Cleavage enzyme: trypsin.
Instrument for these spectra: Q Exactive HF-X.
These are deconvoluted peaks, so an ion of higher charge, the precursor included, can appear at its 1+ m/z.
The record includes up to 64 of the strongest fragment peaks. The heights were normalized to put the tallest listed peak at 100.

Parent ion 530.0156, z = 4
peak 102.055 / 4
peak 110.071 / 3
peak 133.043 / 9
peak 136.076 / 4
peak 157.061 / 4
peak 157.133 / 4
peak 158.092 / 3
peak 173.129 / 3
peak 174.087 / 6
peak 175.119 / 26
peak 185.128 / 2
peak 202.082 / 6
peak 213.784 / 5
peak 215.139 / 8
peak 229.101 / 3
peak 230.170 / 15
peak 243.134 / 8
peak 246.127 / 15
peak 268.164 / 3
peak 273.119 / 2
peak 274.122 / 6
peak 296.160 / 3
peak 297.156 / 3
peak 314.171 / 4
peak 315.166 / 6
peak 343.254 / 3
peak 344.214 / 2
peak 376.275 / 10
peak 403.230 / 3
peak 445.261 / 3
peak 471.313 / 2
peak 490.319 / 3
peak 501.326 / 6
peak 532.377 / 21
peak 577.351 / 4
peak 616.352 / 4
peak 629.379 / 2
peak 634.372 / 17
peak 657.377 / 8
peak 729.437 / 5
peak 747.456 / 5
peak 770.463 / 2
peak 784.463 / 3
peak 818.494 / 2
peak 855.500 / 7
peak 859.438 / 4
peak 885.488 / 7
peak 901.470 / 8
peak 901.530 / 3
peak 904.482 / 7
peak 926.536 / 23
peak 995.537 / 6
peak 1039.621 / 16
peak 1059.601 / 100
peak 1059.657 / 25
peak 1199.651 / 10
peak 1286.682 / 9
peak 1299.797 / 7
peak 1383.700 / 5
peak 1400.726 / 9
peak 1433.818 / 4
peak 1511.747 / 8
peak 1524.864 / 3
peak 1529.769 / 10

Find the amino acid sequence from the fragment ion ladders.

In neutral form, the 4+ precursor at m/z 530.0156 has a mass of 2116.033 Da.

y ladder, read from the C-terminal end, beginning with water plus a proton (19.018):
y1 175.119: +156.101 = R
y2 532.377: +357.258 = K(+229.16)
y4 784.463: +252.086 = a gap, perhaps D + H
y5 855.500: +71.037 = A
y6 926.536: +71.036 = A
y7 1039.621: +113.085 = L/I
y8 1199.651: +160.030 = C(+57.02)
y9 1286.682: +87.031 = S
y10 1400.726: +114.044 = N
y11 1529.769: +129.043 = E
From: last y ion; to: whole peptide (MH+); difference: 587.27 = a stretch that the mass alone does not identify

Stepping through the b ions from the N-terminus, beginning from a proton (1.007):
b2 202.082: +201.075 = a gap, perhaps N + S
b3 315.166: +113.084 = L/I

From b 315.166, y 1529.769 and the neutral mass: 273.11 = a gap, perhaps C(+57.02) + L/I, or S + W

So far the sequence reads {201.075}L{273.11}ENSC[+57.0215]LAA{252.086}K[+229.1629]R, with masses in place of the unread parts. Leu and Ile weigh the same, so both are written L.

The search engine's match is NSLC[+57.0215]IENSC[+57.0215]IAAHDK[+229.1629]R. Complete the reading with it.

Gap 201.075 -> NS (201.075)
Gap 273.11 -> C[+57.0215]I (273.115)
Gap 252.086 -> HD (252.086)
The whole peptide comes to 2116.036 Da, against 2116.033 measured.

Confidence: almost certain
Peak annotations:
102.055,E immonium
110.071,H immonium
133.043,C(cam) immonium
158.092,y1-NH3
174.087,a2
175.119,y1
202.082,b2
230.170,cleaved tag
297.156,b3-H2O
315.166,b3
532.377,y2
784.463,y4
855.500,y5
926.536,y6
1039.621,y7
1199.651,y8
1286.682,y9
1383.700,y10-NH3
1400.726,y10
1511.747,y11-H2O
1529.769,y11